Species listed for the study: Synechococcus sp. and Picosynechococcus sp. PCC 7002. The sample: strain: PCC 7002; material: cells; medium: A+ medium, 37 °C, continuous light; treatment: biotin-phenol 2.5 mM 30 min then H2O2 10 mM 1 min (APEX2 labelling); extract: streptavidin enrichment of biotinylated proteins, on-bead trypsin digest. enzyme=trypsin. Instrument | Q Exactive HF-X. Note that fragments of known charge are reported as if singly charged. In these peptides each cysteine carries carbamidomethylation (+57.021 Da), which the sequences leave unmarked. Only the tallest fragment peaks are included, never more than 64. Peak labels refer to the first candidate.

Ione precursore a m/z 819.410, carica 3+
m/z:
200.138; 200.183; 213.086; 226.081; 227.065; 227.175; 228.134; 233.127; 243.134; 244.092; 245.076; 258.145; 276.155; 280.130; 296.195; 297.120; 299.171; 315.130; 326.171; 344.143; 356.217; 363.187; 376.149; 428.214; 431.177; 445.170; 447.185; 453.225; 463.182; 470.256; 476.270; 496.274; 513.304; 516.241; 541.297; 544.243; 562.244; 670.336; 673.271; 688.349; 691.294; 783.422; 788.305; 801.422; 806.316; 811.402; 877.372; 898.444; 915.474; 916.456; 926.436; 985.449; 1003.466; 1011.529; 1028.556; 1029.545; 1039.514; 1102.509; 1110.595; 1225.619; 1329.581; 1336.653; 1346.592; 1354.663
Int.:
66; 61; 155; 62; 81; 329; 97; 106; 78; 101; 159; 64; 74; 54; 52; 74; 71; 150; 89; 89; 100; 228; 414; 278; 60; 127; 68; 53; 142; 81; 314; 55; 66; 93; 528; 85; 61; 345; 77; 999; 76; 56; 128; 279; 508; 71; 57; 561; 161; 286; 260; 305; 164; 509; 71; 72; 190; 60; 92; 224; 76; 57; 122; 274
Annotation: none
Leading candidate: unknown